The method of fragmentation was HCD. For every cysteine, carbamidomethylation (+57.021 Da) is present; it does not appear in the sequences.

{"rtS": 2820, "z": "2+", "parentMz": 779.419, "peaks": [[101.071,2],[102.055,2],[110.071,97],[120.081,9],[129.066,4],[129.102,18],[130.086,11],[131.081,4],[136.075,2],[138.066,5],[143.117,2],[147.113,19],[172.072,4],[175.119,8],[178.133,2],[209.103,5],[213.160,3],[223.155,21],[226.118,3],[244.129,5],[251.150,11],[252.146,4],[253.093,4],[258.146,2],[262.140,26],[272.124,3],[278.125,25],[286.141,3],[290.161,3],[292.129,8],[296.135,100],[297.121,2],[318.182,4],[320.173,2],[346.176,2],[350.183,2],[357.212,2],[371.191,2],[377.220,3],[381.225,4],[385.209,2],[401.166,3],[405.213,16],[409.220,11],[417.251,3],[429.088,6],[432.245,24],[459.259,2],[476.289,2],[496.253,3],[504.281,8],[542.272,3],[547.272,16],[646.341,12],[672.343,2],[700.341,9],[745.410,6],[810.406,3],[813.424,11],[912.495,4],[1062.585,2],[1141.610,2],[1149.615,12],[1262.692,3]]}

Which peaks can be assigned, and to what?
147.113 y_1; 262.140 y_2; 432.245 y_4; 547.272 y_5; 646.341 y_6; 745.410 y_7; 1062.585 y_10; 1149.615 y_11; 1262.692 y_12; 296.135 b_3; 409.220 b_4; 496.253 b_5; 700.341 b_7; 813.424 b_8; 912.495 b_9; 129.102 y_1-18; 130.086 y_1-17; 244.129 y_2-18; 357.212 y_3-18; 278.125 b_3-18; 131.081 a_2; 381.225 a_4; 672.343 a_7; 209.103 int AH; 213.160 int LV; 223.155 int HI-28; 251.150 int HI; 258.146 int ISG; 272.124 int VDG; 286.141 int DGI; 292.129 int SGF; 318.182 int GFL; 371.191 int VVDG; 385.209 int VDGI; 401.166 int DGID; 405.213 int ISGF; 417.251 int GFLV; 110.071 imm(H); 120.081 imm(F)

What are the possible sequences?
SAHISGFLVVDGIDK
Confidence: confident

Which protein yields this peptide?
Multimerin-1 (MMRN1, Q13201), residues 1155 to 1169.